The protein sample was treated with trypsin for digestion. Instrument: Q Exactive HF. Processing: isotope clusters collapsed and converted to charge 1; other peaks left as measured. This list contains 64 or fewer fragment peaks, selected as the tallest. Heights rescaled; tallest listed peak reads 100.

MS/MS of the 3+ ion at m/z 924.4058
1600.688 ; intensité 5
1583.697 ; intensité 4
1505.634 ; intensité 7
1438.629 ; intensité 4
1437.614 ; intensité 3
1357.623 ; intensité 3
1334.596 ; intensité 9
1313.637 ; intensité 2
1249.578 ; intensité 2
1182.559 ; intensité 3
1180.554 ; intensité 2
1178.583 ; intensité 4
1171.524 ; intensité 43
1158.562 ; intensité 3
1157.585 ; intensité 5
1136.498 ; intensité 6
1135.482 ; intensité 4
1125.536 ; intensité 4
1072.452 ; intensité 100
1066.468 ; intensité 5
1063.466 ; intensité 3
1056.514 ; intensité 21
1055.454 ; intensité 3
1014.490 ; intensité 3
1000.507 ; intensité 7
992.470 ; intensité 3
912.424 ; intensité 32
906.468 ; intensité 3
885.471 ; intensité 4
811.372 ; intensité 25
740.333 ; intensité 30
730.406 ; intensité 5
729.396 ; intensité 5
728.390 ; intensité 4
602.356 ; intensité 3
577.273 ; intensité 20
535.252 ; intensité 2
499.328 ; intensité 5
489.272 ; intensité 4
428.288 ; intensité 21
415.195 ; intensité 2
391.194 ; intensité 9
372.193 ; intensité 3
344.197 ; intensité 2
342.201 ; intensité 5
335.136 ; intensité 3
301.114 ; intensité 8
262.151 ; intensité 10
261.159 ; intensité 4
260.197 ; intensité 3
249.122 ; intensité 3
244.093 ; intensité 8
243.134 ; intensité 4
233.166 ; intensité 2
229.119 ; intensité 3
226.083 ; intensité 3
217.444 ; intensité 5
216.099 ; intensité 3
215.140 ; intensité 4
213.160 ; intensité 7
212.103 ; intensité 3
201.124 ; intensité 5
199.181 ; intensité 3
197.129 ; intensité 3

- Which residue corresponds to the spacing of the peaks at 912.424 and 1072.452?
  The step is 160.028; cysteine (C) with carbamidomethylation has residue mass 160.031 and matches it.

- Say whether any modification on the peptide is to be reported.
  Yes, as follows: carbamidomethylation on C17.

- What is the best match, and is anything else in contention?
  NEGLDGFEGFSIGNYVC[Carbamidomethyl]TAYWESR
Est. probability: 0.99

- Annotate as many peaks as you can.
  262.151 -> y2 +SR; 391.194 -> y3 +E; 577.273 -> y4 +W; 740.333 -> y5 +Y; 811.372 -> y6 +A; 912.424 -> y7 +T; 1072.452 -> y8 +C[Carbamidomethyl]; 1171.524 -> y9 +V; 1334.596 -> y10 +Y; 1505.634 -> y12 +GN; 244.093 -> b2 +NE; 301.114 -> b3 +G; 1437.614 -> b14; 1600.688 -> b15 +Y; 226.083 -> b2-H2O; 1135.482 -> b11-H2O; 216.099 -> a2; 201.124 -> internal SI; 229.119 -> internal LD; 335.136 -> internal GNY; 1438.629 -> b14 isotope

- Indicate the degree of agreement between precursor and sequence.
  Theoretical m/z 924.4063; mass error -0.5 ppm.

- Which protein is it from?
  lysozyme (lyz, Q90YS5), residues 32 to 55.

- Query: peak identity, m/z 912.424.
  The identity of the m/z 912.424 peak is y7: the last 7 residues (TAYWESR), charge 1+.

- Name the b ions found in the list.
  b2, b3, b14 and b15.